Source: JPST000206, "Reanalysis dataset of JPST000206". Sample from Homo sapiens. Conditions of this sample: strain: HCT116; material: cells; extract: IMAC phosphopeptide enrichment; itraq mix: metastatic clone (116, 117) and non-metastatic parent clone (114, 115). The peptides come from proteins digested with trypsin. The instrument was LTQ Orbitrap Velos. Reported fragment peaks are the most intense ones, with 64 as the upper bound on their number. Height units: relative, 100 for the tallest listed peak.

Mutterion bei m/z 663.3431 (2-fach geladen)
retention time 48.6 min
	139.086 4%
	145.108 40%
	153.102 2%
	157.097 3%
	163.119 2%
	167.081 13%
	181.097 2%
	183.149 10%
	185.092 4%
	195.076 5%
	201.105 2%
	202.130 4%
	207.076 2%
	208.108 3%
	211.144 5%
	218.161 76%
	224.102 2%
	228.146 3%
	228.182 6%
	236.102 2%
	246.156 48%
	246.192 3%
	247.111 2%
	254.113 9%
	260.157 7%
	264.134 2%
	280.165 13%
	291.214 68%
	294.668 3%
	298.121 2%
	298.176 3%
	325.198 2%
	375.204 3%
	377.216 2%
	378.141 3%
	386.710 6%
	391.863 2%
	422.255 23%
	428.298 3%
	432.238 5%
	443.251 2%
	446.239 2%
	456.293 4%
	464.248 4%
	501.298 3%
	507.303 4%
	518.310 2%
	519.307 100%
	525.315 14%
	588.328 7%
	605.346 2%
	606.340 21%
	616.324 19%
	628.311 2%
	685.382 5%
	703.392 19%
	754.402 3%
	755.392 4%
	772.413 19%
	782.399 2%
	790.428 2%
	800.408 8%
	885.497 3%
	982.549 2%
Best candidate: (+144.10)-TPLS(+79.97)PSPMK(+144.10)
Reliability: 0.99
Monoisotopic mass: 1324.6706 Da
Share of listed intensity explained: 78%
Bond coverage: 7 of 8
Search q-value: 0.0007
From protein: Cytospin-A (SPECC1L, Q69YQ0)
Protein positions: 865-873
Protein's organism: Homo sapiens
Residues the ladder does not order: P2-L3
Assignments: 145.108 whole tag; 157.097 internal PS-CO; 167.081 internal PS-H2O; 183.149 internal PL-CO; 185.092 internal PS; 211.144 internal PL; 218.161 a1; 246.156 b1; 291.214 y1; 294.668 y4-H2O^2; 325.198 b2-H2O; 378.141 internal PLS(+79.97); 386.710 y6-H3PO4^2; 422.255 y2; 428.298 a3; 443.251 y7-H3PO4^2; 456.293 b3; 501.298 y3-H2O; 519.307 y3; 525.315 b4-H3PO4; 588.328 y4-H2O; 606.340 y4; 685.382 y5-H2O; 703.392 y5; 772.413 y6-H3PO4; 885.497 y7-H3PO4; 982.549 y8-H3PO4